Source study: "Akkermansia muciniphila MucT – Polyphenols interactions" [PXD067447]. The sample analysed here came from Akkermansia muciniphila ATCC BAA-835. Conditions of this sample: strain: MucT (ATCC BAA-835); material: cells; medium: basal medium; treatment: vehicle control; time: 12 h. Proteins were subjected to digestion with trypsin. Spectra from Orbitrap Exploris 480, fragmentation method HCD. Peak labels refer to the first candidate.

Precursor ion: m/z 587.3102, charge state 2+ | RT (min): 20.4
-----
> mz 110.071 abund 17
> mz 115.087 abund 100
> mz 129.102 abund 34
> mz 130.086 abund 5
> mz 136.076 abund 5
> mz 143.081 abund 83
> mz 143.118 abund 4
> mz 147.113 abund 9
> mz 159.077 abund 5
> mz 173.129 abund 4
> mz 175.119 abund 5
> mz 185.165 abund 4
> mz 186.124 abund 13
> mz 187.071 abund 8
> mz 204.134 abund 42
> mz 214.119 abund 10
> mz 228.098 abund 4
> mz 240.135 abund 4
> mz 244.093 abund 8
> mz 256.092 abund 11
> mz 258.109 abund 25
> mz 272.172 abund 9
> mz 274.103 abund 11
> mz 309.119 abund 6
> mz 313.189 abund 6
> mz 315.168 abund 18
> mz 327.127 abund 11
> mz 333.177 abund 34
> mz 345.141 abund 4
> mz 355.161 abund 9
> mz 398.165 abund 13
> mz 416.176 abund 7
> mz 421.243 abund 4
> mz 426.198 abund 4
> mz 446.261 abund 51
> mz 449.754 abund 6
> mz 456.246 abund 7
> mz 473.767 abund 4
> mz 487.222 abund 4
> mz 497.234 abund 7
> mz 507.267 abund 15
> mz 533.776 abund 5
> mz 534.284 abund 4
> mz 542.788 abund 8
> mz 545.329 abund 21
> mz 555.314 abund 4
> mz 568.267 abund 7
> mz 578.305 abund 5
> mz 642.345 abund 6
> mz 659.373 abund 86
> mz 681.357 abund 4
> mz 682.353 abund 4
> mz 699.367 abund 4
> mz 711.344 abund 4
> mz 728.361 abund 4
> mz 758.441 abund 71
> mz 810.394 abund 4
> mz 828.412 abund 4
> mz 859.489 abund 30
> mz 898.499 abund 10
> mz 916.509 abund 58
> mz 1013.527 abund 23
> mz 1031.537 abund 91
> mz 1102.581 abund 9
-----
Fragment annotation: y1 = 147.11, y2 = 204.13, y3 = 333.18, y4 = 446.26, y5 = 545.33, y6 = 659.37, y7 = 758.44, y8 = 859.49, y9 = 916.51, y10 = 1031.54, y11 = 1102.58, b2 = 143.08, b3 = 258.11, b5 = 416.18, b8 = 728.36, y1-H2O = 129.10, y1-NH3 = 130.09, y2-H2O = 186.12, y3-H2O = 315.17, y6-NH3 = 642.35, y8-H2O²⁺ = 421.24, y9-H2O = 898.50, y9-H2O²⁺ = 449.75, y10-H2O = 1013.53, y10-H2O²⁺ = 507.27, y11-H2O²⁺ = 542.79, b5-H2O = 398.17, b6-H2O = 497.23, a2 = 115.09, precursor-H2O²⁺ = 578.31, int. GT = 159.08, int. AD = 187.07, int. VN = 214.12, int. ADG = 244.09, int. DGT-H2O = 256.09, int. DGT = 274.10, int. VNV = 313.19, int. ADGT = 345.14, int. NVLE = 456.25
Suggested sequence: AADGTVNVLEGK
Conf.: 99%
Mods: none; Precursor mass error: +1.8 ppm; Share of listed intensity explained: 87%; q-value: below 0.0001; Protein's organism: Akkermansia muciniphila; Measured neutral mass: 1172.606 Da